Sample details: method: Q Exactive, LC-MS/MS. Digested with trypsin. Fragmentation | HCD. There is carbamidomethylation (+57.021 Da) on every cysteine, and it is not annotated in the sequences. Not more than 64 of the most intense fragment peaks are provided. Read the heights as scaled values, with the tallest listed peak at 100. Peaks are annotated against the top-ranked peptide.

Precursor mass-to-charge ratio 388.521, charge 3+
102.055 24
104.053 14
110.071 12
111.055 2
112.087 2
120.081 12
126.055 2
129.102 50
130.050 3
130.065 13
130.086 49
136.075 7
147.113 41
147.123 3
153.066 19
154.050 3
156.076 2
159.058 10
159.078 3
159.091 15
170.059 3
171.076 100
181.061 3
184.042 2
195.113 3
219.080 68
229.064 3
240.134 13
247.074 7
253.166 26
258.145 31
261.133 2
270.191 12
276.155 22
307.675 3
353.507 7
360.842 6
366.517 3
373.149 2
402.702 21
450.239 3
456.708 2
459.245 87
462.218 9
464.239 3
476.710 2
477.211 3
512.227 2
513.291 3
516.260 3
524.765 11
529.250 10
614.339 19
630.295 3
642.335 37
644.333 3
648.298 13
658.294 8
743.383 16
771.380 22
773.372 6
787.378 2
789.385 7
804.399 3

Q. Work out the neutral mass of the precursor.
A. 1162.541 Da [(m/z − 1.00728) × 3].

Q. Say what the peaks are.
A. 147.113 (y1 +K); 276.155 (y2 +E); 462.218 (y4 +GE); 648.298 (y5 +W); 804.399 (y6 +R); 402.702 (y6^2+); 459.245 (y7^2+ +I); 524.765 (y8^2+ +M); 247.074 (b2 +DM); 516.260 (b4 +IR); 129.102 (y1-H2O); 130.086 (y1-NH3); 258.145 (y2-H2O); 787.378 (y6-NH3); 450.239 (y7-H2O^2+); 229.064 (b2-H2O); 219.080 (a2); 270.191 (int IR); 373.149 (int WGE); 513.291 (int IRWG); 529.250 (int RWGE); 102.055 (imm(E)); 104.053 (imm(M)); 112.087 (imm(R-NH3)); 159.091 (imm(W))

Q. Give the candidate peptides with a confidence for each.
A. DMIRWGEEK
P(correct): 0.99

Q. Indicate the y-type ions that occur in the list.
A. y1, y2, y4, y5, y6, y7 and y8.

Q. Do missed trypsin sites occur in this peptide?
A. Missed cleavage count: 1; located after R4.

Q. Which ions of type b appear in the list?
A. b2 and b4.

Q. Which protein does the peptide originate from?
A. Phosphomevalonate kinase (PMVK, Q15126), residues 75 to 83.